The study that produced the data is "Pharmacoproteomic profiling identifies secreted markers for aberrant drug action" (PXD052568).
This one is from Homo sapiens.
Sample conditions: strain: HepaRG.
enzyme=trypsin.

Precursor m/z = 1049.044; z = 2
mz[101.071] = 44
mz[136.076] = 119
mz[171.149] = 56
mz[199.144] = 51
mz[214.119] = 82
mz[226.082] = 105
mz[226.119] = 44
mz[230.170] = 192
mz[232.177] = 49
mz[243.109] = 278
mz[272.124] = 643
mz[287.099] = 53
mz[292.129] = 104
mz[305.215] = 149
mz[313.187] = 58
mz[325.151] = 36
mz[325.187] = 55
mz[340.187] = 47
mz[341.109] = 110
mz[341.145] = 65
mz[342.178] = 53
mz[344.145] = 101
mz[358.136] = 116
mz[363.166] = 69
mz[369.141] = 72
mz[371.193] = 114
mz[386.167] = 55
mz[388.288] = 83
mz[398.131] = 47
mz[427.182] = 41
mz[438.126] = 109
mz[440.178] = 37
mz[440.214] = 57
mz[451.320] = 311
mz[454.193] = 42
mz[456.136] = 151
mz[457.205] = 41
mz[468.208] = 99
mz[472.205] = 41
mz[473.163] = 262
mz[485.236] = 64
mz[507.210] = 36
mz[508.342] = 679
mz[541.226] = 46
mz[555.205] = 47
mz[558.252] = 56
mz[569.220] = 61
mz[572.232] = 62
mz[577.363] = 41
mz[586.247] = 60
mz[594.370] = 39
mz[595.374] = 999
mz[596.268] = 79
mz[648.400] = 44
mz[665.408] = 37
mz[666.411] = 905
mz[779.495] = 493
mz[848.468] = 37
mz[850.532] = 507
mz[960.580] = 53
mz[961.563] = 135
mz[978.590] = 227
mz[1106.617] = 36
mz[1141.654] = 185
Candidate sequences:
#1 GDVVNQDDLYQALASGK(+304.21) (99%)
Modifications: a TMTpro tag on K17
Formula: C84[13C]7H146N22[15N]2O32
Monoisotopic mass: 2096.0711 Da
Share of listed intensity explained: 79%
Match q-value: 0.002
Protein match: Glyoxylate reductase/hydroxypyruvate reductase (GRHPR, Q9UBQ7)
Position in protein: 246-262
Organism: Homo sapiens
Precursor neutral mass: 2096.073 Da
Explained peaks:
m/z 101.071: imm. Q
m/z 136.076: imm. Y
m/z 171.149: int(VV-CO)
m/z 199.144: int(VV)
m/z 214.119: int(VN)
m/z 243.109: int(NQ)
m/z 272.124: b3
m/z 292.129: int(YQ)
m/z 305.215: tag ion
m/z 313.187: int(VVN)
m/z 342.178: int(VNQ)
m/z 344.145: int(DDL)
m/z 358.136: int(NQD)
m/z 363.166: int(YQA)
m/z 371.193: b4
m/z 451.320: y1
m/z 457.205: int(VNQD)
m/z 468.208: b5-NH3
m/z 472.205: int(QDDL)
m/z 473.163: int(NQDD)
m/z 485.236: b5
m/z 507.210: int(DDLY)
m/z 508.342: y2
m/z 577.363: y3-H2O
m/z 595.374: y3
m/z 596.268: b6-NH3
m/z 648.400: y4-H2O
m/z 666.411: y4
m/z 779.495: y5
m/z 850.532: y6
m/z 960.580: y7-H2O
m/z 961.563: y7-NH3
m/z 978.590: y7
m/z 1141.654: y8